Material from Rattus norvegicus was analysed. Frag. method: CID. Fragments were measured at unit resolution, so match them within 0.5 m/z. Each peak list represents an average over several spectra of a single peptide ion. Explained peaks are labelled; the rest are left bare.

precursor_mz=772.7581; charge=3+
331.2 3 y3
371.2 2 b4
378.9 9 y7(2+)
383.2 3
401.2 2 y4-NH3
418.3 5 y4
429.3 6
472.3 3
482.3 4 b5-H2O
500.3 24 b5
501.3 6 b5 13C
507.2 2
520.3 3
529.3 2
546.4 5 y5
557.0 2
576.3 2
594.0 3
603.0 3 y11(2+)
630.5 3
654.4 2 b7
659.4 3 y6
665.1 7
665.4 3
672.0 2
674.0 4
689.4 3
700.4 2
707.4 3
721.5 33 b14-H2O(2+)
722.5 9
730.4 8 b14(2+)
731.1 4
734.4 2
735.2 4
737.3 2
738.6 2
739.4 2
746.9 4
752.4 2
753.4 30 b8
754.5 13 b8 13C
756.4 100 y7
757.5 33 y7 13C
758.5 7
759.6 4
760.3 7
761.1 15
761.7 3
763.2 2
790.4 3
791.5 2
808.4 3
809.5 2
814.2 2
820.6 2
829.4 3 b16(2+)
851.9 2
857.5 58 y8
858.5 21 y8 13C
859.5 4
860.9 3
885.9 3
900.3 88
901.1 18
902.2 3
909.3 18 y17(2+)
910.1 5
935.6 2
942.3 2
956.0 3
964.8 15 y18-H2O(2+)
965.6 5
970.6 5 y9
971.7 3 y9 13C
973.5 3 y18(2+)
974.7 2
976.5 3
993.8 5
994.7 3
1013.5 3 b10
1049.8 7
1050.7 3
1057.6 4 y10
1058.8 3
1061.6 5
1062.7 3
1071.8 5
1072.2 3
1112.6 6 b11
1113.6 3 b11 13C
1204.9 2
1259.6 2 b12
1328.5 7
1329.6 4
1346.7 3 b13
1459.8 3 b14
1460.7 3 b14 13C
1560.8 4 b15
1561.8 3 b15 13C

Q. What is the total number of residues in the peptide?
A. It contains 22 residues.

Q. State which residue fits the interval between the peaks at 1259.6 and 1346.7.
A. Observed difference: 87.1. Matching residue: serine (S). Residue mass: 87.0.

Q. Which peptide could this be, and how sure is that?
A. VTGLEPGVPYVFSLTPIQSGVR
ID confidence: confident, 99%
Other possibilities: none